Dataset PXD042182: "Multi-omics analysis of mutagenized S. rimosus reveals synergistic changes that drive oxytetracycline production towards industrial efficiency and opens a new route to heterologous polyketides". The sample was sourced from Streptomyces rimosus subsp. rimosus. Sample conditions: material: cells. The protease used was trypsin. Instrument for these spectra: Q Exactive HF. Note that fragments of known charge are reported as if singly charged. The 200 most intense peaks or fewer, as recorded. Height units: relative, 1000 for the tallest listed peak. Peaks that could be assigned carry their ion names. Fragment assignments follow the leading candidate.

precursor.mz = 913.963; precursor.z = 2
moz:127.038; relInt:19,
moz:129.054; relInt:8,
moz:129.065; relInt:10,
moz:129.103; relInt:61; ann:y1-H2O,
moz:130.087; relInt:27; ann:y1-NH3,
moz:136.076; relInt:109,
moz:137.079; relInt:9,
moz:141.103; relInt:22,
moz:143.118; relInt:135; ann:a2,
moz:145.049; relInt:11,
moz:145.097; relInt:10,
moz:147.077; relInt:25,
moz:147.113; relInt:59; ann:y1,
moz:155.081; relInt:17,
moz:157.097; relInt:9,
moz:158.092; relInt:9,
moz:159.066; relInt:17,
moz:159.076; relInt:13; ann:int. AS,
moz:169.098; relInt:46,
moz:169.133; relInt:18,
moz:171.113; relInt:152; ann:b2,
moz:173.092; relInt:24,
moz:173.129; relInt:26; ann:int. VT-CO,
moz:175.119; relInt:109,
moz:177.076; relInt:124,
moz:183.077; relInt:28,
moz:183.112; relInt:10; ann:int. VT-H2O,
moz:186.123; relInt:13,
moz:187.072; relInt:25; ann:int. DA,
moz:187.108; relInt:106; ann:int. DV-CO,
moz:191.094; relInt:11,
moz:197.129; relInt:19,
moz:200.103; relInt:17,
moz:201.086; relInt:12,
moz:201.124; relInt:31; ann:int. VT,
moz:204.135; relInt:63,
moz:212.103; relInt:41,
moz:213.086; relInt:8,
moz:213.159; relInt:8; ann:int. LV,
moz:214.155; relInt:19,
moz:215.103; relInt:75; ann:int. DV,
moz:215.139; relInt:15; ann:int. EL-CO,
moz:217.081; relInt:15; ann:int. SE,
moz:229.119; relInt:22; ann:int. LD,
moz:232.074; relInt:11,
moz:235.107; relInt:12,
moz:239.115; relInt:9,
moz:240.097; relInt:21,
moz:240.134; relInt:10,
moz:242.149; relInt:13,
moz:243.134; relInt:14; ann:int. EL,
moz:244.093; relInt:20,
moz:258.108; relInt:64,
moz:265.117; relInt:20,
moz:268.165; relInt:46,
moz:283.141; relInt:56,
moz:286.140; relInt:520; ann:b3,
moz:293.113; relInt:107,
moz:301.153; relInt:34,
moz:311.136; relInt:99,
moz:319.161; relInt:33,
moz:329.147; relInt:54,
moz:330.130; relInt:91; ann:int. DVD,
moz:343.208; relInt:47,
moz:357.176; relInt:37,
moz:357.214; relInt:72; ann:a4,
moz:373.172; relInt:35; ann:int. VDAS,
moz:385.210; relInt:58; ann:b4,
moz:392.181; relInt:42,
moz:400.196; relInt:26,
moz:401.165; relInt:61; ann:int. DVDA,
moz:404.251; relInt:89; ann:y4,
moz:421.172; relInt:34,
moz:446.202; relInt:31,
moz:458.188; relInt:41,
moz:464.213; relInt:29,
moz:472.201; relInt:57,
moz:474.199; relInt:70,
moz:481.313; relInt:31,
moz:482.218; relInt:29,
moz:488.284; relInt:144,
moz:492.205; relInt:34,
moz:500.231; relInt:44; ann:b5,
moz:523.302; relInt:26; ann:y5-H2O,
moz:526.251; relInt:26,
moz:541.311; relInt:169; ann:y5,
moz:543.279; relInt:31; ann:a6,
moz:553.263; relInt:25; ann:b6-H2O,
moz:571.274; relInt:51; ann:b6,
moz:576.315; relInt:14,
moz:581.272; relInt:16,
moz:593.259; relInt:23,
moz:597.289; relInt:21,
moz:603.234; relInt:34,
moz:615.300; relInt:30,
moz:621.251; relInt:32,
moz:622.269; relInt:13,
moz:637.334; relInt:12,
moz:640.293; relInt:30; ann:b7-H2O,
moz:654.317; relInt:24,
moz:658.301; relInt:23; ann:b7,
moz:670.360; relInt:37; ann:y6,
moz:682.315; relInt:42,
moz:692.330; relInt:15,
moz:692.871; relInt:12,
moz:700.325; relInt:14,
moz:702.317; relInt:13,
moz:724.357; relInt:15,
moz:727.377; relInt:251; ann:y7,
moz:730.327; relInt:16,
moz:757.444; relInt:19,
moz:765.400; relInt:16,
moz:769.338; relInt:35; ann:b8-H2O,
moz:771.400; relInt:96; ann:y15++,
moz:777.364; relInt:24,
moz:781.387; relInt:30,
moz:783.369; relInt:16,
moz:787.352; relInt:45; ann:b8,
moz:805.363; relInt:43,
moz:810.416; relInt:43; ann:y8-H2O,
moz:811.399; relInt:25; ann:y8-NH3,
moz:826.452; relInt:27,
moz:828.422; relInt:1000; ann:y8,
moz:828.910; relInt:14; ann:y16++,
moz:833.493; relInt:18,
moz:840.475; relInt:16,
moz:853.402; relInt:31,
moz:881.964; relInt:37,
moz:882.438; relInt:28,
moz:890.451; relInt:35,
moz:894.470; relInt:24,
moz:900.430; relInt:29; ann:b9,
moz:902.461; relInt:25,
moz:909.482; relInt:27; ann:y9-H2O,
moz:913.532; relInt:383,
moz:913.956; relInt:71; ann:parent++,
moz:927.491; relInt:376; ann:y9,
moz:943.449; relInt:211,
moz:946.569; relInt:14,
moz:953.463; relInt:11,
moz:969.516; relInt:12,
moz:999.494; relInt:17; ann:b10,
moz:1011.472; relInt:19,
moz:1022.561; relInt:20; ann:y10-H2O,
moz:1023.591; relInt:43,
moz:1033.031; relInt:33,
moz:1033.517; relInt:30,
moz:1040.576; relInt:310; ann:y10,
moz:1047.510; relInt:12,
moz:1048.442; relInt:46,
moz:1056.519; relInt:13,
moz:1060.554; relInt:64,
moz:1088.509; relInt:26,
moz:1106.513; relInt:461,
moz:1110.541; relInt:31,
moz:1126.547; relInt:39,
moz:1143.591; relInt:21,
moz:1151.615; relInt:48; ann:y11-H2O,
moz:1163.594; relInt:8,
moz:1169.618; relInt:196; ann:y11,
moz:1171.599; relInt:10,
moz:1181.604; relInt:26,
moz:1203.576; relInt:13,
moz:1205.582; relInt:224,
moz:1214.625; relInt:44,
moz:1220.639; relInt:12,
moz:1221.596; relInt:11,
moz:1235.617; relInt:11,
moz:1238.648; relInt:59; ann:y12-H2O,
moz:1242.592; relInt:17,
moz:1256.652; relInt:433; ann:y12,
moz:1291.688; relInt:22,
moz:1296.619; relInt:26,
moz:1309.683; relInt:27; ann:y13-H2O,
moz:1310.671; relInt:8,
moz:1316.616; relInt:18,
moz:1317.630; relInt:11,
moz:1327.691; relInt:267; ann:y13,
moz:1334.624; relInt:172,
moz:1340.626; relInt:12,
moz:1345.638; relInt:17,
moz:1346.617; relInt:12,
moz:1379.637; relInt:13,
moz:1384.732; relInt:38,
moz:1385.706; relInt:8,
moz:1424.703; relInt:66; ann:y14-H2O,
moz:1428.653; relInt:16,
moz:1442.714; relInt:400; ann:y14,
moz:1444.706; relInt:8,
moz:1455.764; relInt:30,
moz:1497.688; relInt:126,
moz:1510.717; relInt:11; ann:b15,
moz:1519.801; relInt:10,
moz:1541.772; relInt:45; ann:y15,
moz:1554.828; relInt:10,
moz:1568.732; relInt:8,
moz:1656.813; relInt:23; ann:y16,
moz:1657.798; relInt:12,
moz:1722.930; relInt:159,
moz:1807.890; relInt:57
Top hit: GLDVDASELVTGEHSGLK, 98%
Modified residues: none | Monoisotopic mass: 1825.9058 Da | Backbone bonds with an ion: 15 of 17 | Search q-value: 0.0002 | From protein: Secreted protein (SRIMR7_30095, A0ABY3Z7W2) | Protein positions: 445-462 | Species: Streptomyces rimosus | Observed mass: 1825.911 Da | Order taken from the database: G1-L2, G16-L17